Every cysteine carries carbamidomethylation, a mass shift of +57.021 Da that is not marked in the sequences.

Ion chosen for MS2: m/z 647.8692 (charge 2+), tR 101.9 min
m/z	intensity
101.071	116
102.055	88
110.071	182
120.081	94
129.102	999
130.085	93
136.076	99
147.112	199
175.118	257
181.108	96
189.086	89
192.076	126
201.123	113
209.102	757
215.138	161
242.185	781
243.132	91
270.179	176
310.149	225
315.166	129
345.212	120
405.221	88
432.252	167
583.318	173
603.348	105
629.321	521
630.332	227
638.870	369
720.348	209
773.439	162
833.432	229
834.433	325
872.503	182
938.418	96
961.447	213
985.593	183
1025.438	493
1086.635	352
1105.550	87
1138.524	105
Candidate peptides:
1) AHTLVIVESPTK 0.99
Calculated mass: 1293.7293 Da | Error: -4.2 ppm | Bonds covered: 6 of 11 | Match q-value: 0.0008 | Observed mass: 1293.724 Da | Stretches of unproven order: A1-H2, I6-S9, P10-T11
Fragment annotation:
101.071	116	unknown
102.055	88	E immonium
110.071	182	H immonium
120.081	94	unknown
129.102	999	y1-H2O
130.085	93	y1-NH3
136.076	99	unknown
147.112	199	y1
175.118	257	unknown
181.108	96	a2
189.086	89	unknown
192.076	126	unknown
201.123	113	unknown
209.102	757	b2
215.138	161	unknown
242.185	781	unknown
243.132	91	unknown
270.179	176	unknown
310.149	225	b3
315.166	129	unknown
345.212	120	y3
405.221	88	b4-H2O
432.252	167	unknown
583.318	173	unknown
603.348	105	y11-H2O²⁺
629.321	521	unknown
630.332	227	unknown
638.870	369	prec-H2O²⁺
720.348	209	unknown
773.439	162	y7
833.432	229	unknown
834.433	325	unknown
872.503	182	y8
938.418	96	unknown
961.447	213	unknown
985.593	183	y9
1025.438	493	unknown
1086.635	352	y10
1105.550	87	unknown
1138.524	105	unknown

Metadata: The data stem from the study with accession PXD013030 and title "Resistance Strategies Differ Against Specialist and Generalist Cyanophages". The study examines how naturally resistant marine Synechococcus cyanobacteria resist infection by specialist and generalist cyanophages, and whether resistance acts outside the cell (blocking entry) or inside it (arrest during infection). Proteomics was run on cyanobacterial cultures infected with cyanophages, plus an uninfected culture. Proteins were proteolysed with trypsin. Spectra were recorded on Q Exactive using HCD fragmentation.